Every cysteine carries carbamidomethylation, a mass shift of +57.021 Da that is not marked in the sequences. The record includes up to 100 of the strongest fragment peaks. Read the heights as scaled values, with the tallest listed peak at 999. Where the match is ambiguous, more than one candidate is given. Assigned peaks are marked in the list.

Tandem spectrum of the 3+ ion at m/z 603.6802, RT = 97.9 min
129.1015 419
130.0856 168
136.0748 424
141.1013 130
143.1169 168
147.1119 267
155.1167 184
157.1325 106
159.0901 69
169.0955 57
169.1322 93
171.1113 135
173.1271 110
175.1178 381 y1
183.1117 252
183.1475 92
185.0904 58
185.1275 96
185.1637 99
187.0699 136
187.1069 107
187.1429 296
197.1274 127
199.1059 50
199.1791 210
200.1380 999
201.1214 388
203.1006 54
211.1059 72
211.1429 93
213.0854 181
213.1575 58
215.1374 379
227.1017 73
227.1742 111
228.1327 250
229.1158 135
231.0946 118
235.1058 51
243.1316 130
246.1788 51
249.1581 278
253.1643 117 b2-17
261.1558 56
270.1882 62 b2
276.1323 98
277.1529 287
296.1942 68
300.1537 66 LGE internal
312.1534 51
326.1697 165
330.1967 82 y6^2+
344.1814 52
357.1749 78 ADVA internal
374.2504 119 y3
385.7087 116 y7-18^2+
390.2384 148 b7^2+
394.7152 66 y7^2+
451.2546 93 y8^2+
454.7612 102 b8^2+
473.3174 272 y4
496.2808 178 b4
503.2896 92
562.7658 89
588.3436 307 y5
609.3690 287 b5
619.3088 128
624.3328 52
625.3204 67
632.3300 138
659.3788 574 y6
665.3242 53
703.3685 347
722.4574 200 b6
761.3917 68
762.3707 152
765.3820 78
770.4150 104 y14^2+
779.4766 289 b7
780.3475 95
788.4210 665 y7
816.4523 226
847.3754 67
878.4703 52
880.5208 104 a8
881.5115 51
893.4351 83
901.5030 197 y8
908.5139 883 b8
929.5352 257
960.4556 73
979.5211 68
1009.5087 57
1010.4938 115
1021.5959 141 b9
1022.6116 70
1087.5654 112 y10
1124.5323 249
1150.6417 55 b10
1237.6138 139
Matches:
1) LRPELLGEIQ(deam)ADVAKR (0.99)
Chemical formula: C79H137N23O25 | Monoisotopic mass: 1808.0156 Da | Error: +1.8 ppm | Explained intensity: 35% | Cleavages seen: 12 of 15 | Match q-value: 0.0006 | Order taken from the database: L1-R2, P3-E4, A14-K15

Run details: The proteins were cleaved with trypsin. MS2 spectra: HCD, acquired on Q Exactive Plus.